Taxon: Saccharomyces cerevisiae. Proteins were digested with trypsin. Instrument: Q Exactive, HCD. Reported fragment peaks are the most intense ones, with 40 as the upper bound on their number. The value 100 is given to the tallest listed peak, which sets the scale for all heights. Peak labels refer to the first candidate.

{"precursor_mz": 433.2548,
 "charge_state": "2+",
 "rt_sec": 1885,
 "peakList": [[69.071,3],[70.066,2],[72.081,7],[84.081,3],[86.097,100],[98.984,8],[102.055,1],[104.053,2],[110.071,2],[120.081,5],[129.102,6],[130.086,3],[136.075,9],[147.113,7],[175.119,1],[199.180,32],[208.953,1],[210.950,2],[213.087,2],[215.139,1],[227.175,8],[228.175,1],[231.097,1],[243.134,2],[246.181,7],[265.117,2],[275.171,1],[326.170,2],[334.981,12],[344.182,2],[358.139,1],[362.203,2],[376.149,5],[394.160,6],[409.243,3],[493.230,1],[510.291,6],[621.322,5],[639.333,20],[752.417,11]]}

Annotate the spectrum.
- V immonium, 72.081
- K-NH3 immonium, 84.081
- L/I immonium, 86.097
- E immonium, 102.055
- y1-H2O, 129.102
- y1-NH3, 130.086
- Y immonium, 136.075
- y1, 147.113
- a2, 199.180
- int. ET-H2O, 213.087
- int. LE-CO, 215.139
- b2, 227.175
- b2 isotope, 228.175
- int. ET, 231.097
- int. LE, 243.134
- y2, 246.181
- int. TY, 265.117
- int. LET-H2O, 326.170
- int. LET, 344.182
- int. ETY-H2O, 376.149
- int. ETY, 394.160
- y3, 409.243
- int. ETYV, 493.230
- y4, 510.291
- y5-H2O, 621.322
- y5, 639.333
- y6, 752.417

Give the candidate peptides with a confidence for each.
* ILETYVK [0.99]

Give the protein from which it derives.
N-terminal acetyltransferase B complex subunit MDM20 (MDM20, Q12387), residues 40 to 46.

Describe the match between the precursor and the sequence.
Theoretical m/z 433.2551; mass error -0.7 ppm.